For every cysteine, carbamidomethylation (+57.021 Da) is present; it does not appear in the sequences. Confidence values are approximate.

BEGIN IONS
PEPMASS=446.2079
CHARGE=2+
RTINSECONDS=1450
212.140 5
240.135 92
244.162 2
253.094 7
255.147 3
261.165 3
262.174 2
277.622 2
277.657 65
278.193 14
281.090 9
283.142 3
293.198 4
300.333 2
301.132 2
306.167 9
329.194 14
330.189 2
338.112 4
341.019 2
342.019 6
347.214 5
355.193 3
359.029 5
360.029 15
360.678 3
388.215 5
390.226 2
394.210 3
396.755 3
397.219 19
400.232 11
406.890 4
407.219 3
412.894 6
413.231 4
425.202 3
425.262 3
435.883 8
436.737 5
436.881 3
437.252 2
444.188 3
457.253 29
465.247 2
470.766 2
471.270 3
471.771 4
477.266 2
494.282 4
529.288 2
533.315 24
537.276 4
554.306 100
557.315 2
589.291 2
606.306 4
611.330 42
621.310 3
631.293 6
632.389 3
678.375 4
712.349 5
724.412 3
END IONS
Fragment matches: 329.19 y3, 400.23 y4, 457.25 y5, 554.31 y6, 277.66 y6(2+), 611.33 y7, 306.17 y7(2+), 724.41 y8, 281.09 b2, 338.11 b3, 255.15 y2-17, 537.28 y6-17, 240.14 b3-98, 394.21 b5-98, 465.25 b6-98, 253.09 a2, 397.22 p-98(2+), 283.14 internal-GPGA
Putative IDs:
* S[Phospho]LGPGAGPR: confident
Modified residues: phosphorylation on S1
Molecular formula: C34H59N12O14P
Monoisotopic mass: 890.4011 Da
Mass error: +0.1 ppm
Explained intensity: 67%
Backbone bonds with an ion: 6 of 8
Protein match: Endonuclease III-like protein 1 (NTHL1, P78549)
Residues the ladder does not order: G7-R9

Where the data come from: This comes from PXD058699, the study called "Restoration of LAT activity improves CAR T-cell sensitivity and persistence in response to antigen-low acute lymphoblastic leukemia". The sample was obtained from Homo sapiens. Recorded for this sample: strain: Jurkat (CD22BBz CAR clone) co-incubated with NALM6; material: cells; time: 15 min co-incubation; extract: phosphopeptides (TiO2 and Fe-NTA enrichment); fraction: high pH fraction 6. The protease here was trypsin. Acquisition: HCD on Q Exactive HF-X.